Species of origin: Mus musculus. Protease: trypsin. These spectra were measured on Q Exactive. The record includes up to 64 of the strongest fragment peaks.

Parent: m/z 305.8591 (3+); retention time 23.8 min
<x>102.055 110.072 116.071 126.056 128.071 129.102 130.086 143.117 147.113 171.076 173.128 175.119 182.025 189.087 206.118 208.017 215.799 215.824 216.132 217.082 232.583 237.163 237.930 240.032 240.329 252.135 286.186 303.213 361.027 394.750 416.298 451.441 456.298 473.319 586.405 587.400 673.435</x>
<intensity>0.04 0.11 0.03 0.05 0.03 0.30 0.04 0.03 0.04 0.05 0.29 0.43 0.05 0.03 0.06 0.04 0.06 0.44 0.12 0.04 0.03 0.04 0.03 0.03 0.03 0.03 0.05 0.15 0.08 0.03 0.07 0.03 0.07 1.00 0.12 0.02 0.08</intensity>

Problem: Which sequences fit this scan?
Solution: IESIGLKR
Estimated confidence: 0.99
Runners-up: -

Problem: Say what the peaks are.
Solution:
102.055 imm(E)
175.119 y1
189.087 ES-CO internal
217.082 ES internal
237.163 y4^2
286.186 y2-NH3
303.213 y2
416.298 y3
456.298 y4-NH3
473.319 y4
586.405 y5
673.435 y6

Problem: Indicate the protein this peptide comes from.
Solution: PRA1 family protein 2 (Praf2, Q9JIG8), residues 153 to 160 (not unique: other genes encoding it, 1).